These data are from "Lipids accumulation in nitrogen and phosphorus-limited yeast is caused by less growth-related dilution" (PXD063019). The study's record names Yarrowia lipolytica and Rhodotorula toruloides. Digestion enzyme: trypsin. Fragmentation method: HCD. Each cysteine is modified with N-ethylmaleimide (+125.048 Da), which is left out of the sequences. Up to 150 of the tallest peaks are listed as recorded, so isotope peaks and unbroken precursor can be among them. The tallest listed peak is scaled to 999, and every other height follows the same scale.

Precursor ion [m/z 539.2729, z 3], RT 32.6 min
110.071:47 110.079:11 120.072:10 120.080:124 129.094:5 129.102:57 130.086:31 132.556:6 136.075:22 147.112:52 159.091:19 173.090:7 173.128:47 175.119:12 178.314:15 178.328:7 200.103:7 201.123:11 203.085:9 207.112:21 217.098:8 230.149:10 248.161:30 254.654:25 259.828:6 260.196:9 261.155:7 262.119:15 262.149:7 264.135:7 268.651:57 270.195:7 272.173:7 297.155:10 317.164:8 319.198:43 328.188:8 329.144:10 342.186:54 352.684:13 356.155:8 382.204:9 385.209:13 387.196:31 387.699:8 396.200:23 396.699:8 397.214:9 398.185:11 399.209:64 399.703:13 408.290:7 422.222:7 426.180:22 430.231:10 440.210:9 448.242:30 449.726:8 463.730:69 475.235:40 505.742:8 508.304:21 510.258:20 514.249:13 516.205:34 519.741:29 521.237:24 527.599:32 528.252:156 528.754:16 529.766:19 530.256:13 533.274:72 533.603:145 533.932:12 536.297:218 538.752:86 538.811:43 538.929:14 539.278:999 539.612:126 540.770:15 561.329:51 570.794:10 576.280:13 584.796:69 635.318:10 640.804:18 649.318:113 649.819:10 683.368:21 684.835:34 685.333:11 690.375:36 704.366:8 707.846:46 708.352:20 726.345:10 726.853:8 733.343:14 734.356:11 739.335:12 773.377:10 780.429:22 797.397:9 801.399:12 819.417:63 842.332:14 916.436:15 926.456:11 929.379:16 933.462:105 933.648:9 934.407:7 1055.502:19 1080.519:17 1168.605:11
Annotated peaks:
147.112	y1
248.161	y2
319.198	y3
448.242	y4
561.329	y5
690.375	y6
819.417	y7
933.462	y8
1080.519	y9
270.195	b2
536.297	b4
268.651	b4++
683.368	b5
342.186	b5++
399.209	b6++
926.456	b7
463.730	b7++
1055.502	b8
528.252	b8++
584.796	b9++
649.318	b10++
684.835	b11++
129.102	y1-H2O
130.086	y1-NH3
230.149	y2-H2O
430.231	y4-H2O
801.399	y7-H2O
916.436	y8-NH3
519.741	b8-NH3++
576.280	b9-NH3++
640.804	b10-NH3++
726.345	b12-H2O++
508.304	a4
533.274	precursor-H2O+++
533.603	precursor-NH3+++
539.278	precursor+++
262.119	internal-FN
110.071	H immonium
120.080	F immonium
528.754	b8++ M+1
533.932	precursor-NH3+++ M+1
539.612	precursor+++ M+1
649.819	b10++ M+1
685.333	b11++ M+1
726.853	b12-H2O++ M+1
Plausible peptides:
1. RIEHFNEELEATK 0.99
PTMs: none; Theoretical neutral mass: 1614.8002 Da; Matched intensity: 74%; Precursor neutral mass: 1614.797 Da